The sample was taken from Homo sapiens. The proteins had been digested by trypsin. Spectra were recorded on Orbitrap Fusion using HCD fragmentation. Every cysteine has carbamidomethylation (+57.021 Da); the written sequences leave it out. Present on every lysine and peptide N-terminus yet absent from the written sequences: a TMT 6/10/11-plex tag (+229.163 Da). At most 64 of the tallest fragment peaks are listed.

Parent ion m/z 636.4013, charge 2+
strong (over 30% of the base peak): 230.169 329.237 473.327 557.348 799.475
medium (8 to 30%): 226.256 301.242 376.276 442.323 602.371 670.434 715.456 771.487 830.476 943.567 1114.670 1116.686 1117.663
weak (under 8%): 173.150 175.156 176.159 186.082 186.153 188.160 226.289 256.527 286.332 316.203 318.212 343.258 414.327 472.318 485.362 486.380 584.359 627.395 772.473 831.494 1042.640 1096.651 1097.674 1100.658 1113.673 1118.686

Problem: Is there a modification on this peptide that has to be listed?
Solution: None.

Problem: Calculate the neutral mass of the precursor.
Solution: By the relation M = (m/z − 1.00728) × 2, M is 1270.788 Da.

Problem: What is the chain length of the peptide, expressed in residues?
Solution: The peptide has 7 residues.

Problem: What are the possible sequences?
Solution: VLDLEPK, probability 99%

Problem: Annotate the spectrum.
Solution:
230.169  intact tag
301.242  a1+
329.237  b1+
376.276  y1+
414.327  a2+
442.323  b2+
473.327  y2+
557.348  b3+
584.359  y3-H2O+
602.371  y3+
627.395  precursor-H2O++
670.434  b4+
715.456  y4+
771.487  a5+
799.475  b5+
830.476  y5+
943.567  y6+

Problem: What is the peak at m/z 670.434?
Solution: The ion at m/z 670.434 is b4+, corresponding to the first 4 residues (VLDL), charge 1+.

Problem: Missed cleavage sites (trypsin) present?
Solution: None.